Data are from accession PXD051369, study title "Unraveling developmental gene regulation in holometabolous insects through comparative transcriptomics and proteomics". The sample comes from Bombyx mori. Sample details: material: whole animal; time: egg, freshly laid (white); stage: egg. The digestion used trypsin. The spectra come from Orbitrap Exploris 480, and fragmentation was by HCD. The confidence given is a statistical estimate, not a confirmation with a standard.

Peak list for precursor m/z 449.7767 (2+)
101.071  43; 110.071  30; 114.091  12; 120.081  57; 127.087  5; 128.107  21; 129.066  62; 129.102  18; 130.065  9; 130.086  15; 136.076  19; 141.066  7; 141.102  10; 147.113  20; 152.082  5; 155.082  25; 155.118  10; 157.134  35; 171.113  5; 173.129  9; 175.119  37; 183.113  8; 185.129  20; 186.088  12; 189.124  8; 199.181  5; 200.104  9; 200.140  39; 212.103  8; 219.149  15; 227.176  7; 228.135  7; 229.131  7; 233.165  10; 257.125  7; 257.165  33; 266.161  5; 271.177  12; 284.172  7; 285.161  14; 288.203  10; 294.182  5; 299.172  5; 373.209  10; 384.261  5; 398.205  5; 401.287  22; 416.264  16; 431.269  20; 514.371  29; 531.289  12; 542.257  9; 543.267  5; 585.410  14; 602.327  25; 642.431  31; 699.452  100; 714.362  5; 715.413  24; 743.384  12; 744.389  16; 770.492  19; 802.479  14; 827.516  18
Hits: {"AGAGGALLLR": "99%"}
PTMs: none
Chemical formula: C39H71N13O11
Calculated mass: 897.5396 Da
Intensity explained: 40%
Bond coverage: 9 of 9
Protein's organism: Bombyx mori
Residues the ladder does not order: none
Ion assignments:
y(7)	699.45
b(2)	129.07
a(2)	101.07
y(1)	175.12
y(6)	642.43
y(4)	514.37
y(3)	401.29
y(8)	770.49
y(9)	827.52
y(5)	585.41
internal GAG	186.09
y(2)-NH3	271.18
y(2)	288.20
b(3)	200.10
b(4)	257.13
a(4)	229.13
internal GGAL	299.17
y(3)-NH3	384.26